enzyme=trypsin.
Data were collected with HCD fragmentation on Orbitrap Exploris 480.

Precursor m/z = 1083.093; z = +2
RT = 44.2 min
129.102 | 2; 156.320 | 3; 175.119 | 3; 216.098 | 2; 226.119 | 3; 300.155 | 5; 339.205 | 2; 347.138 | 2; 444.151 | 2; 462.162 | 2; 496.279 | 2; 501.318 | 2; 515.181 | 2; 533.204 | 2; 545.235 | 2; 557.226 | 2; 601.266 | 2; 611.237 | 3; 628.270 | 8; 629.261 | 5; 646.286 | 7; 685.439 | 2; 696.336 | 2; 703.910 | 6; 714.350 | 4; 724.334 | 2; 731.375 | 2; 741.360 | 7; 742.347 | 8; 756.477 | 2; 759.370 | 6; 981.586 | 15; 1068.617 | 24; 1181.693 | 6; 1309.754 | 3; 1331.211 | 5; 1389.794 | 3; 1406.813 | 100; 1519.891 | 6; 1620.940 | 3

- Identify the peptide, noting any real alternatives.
  LADMNTLPQISPQAALNLVR [0.99]

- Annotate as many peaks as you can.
  175.119 y1, 216.098 internal NT, 226.119 internal PQ, 300.155 b3, 339.205 internal LPQ, 347.138 internal MNT, 462.162 internal DMNT, 501.318 y4, 545.235 b5, 628.270 b6-H2O, 629.261 b6-NH3, 646.286 b6, 685.439 y6, 703.910 y13++, 731.375 a7, 741.360 b7-H2O, 742.347 b7-NH3, 756.477 y7, 759.370 b7, 981.586 y9, 1068.617 y10, 1181.693 y11, 1309.754 y12, 1389.794 y13-NH3, 1406.813 y13, 1519.891 y14, 1620.940 y15

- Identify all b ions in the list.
  b3, b5, b6 and b7.

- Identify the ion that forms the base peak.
  You are looking at y13 at m/z 1406.813, which corresponds to the last 13 residues (PQISPQAALNLVR), charge 1+.